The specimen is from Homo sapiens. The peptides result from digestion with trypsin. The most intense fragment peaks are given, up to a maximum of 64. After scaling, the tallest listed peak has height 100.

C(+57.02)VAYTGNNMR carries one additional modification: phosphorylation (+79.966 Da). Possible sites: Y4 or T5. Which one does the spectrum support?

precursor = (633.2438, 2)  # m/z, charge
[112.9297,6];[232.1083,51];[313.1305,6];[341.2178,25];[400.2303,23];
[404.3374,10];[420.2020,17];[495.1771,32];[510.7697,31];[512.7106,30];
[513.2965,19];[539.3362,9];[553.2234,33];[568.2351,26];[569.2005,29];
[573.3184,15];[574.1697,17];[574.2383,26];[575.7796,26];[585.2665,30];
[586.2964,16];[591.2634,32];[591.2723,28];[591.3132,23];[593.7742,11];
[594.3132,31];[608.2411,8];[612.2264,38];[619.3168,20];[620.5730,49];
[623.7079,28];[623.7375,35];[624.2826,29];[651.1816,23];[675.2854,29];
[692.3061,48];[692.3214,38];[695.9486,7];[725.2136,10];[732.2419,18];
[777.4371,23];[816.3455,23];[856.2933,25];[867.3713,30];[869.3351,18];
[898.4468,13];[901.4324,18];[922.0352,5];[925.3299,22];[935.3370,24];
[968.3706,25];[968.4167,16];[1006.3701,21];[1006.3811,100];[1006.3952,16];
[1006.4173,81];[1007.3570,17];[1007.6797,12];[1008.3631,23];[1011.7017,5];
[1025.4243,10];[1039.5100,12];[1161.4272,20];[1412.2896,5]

The ions b4 at 574.1697 and y6 at 692.3214 fit Y4 and not T5. The site is Y4, that is, C(+57.02)VAY(+79.97)TGNNMR.

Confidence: near certain, 99%
Matched peaks:
  420.2020 y3 +NMR
  591.2634 y5 +GN
  692.3214 y6 +T
  935.3370 y7 +Y(+79.97)
  1006.3811 y8 +A
  553.2234 y9^2 +V
  574.1697 b4
  732.2419 b6 +TG
  574.2383 y5-NH3
  675.2854 y6-NH3
  495.1771 y8-NH3^2
  313.1305 b3-H2O
  232.1083 a2